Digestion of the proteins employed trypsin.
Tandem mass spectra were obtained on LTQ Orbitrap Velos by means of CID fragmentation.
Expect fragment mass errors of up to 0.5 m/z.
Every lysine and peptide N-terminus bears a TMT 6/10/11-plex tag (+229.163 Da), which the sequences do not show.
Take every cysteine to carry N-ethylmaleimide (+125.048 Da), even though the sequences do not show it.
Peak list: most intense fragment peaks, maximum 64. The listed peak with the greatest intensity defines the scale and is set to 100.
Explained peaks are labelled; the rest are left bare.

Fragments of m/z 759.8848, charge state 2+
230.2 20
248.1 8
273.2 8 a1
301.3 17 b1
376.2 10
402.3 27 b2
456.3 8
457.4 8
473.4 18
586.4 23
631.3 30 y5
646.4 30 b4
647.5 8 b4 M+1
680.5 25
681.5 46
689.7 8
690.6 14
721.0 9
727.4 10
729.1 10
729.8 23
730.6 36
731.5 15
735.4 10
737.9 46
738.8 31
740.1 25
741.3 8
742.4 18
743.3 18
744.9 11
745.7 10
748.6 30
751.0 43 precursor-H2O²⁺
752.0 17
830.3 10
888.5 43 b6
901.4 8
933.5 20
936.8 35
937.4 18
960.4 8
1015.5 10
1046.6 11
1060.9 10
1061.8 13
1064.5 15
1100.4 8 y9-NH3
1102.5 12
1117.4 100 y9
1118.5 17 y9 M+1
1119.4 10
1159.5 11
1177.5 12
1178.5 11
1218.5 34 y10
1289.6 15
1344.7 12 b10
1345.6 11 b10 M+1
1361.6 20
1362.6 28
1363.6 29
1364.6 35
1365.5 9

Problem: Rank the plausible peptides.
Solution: ATPFIECNGGR
Estimated confidence: firm, 99%

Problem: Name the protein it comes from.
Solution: Collagen alpha-2(IV) chain (Col4a2, P08122), residues 1647 to 1657.

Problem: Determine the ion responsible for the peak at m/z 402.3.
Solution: Peak m/z 402.3 -> b2: the first 2 residues (AT), charge 1+.

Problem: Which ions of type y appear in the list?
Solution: y5, y9 and y10.